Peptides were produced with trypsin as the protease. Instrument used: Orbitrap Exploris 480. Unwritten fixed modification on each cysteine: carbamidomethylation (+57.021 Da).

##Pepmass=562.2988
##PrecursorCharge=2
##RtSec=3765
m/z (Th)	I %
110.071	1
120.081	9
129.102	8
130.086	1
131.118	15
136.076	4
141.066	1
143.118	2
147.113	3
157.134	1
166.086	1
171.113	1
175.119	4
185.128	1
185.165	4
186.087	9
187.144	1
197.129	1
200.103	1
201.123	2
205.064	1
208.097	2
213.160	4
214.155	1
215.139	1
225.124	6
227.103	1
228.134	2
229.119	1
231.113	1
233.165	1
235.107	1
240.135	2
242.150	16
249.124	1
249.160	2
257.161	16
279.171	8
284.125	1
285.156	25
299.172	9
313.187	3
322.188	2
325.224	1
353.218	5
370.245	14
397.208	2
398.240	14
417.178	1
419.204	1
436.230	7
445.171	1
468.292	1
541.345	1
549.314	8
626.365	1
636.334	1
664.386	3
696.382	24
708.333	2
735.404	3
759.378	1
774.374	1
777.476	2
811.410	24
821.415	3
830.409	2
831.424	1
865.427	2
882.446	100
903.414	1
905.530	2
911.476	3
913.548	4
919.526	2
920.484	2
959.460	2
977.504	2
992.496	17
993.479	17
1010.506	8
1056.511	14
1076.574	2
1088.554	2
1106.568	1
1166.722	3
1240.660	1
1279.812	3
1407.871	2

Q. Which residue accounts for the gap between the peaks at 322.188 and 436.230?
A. The step is 114.042; asparagine (N) has residue mass 114.043 and matches it.

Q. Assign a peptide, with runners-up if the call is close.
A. LQADFINFR (confidence 99%)

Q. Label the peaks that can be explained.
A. 120.081 -> imm F | 175.119 -> y1 | 200.103 -> internal QA | 214.155 -> a2 | 225.124 -> b2-NH3 | 228.134 -> internal IN | 242.150 -> b2 | 313.187 -> b3 | 322.188 -> y2 | 419.204 -> y3-NH3 | 436.230 -> y3 | 549.314 -> y4 | 696.382 -> y5 | 811.410 -> y6 | 865.427 -> y7-NH3 | 882.446 -> y7 | 992.496 -> y8-H2O | 993.479 -> y8-NH3 | 1010.506 -> y8

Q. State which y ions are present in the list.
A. y1, y2, y3, y4, y5, y6, y7 and y8.

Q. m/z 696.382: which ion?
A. The annotation at m/z 696.382 is y5, which stands for the last 5 residues (FINFR), charge 1+.

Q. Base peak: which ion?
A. The annotation at m/z 882.446 is y7, which stands for the last 7 residues (ADFINFR), charge 1+.